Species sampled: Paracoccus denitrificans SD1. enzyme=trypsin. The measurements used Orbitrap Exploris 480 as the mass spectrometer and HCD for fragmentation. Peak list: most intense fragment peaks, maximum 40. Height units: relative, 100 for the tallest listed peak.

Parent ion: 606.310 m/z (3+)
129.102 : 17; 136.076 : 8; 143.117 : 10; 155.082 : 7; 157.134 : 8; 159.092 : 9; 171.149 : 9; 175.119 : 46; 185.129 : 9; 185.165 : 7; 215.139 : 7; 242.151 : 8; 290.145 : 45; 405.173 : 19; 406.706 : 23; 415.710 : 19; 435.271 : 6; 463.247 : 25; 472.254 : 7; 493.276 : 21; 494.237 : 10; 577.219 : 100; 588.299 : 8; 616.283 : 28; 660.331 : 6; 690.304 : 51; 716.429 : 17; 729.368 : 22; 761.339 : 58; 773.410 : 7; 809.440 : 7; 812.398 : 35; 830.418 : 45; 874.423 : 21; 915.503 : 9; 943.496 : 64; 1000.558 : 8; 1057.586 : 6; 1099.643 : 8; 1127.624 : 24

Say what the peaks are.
{"157.134": "int LA-CO", "159.092": "imm. W", "175.119": "y1", "185.129": "int LA", "215.139": "int IT", "242.151": "int ALG", "290.145": "y2", "405.173": "y3", "406.706": "b7-H2O²⁺", "415.710": "b7²⁺", "463.247": "b8-H2O²⁺", "472.254": "b8²⁺", "577.219": "y5", "616.283": "b5", "690.304": "y6", "729.368": "b6", "761.339": "y7", "812.398": "b7-H2O", "830.418": "b7", "874.423": "y8", "915.503": "a8", "943.496": "b8", "1127.624": "b10"}

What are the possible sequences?
RWSGEITLLALGDDDR (prob. 99%)

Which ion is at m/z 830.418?
At m/z 830.418 the ion is b7, which denotes the first 7 residues (RWSGEIT), charge 1+.

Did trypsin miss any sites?
Yes: after R1 (1 in all).